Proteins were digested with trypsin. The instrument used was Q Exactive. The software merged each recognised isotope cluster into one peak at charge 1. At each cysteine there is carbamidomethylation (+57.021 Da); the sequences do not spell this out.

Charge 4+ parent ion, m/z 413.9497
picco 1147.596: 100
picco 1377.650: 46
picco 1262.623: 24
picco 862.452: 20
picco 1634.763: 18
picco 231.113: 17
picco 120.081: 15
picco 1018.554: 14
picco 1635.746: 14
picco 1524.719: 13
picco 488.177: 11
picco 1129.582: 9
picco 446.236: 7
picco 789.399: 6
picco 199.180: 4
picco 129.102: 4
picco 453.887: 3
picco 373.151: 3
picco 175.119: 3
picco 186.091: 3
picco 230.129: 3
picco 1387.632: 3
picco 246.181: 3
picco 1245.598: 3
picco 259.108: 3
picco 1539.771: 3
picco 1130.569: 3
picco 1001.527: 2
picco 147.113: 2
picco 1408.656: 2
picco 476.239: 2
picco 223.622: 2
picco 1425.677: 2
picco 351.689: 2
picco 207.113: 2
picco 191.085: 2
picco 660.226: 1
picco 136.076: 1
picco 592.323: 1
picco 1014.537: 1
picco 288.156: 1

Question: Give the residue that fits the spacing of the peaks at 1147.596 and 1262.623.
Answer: Gap 115.027: aspartate (D), residue mass 115.027.

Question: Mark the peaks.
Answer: {"175.119": "y1 +R", "446.236": "y4 +PSS", "223.622": "y4^2", "862.452": "y7 +PYR", "288.156": "y7^3", "1018.554": "y8 +R", "1147.596": "y9 +E", "1262.623": "y10 +D", "1377.650": "y11 +D", "1524.719": "y12 +F", "1001.527": "y8-NH3", "1129.582": "y9-H2O", "1130.569": "y9-NH3", "1245.598": "y10-NH3", "259.108": "b2-NH3", "373.151": "b3-H2O", "488.177": "b4-H2O", "120.081": "immonium F", "136.076": "immonium Y"}

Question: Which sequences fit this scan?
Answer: QFDDERPYRPSSR - firm, 99%

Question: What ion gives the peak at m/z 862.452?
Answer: The m/z 862.452 peak is y7, meaning the last 7 residues (PYRPSSR), charge 1+.

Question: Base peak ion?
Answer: m/z 1147.596 represents y9, namely the last 9 residues (ERPYRPSSR), charge 1+.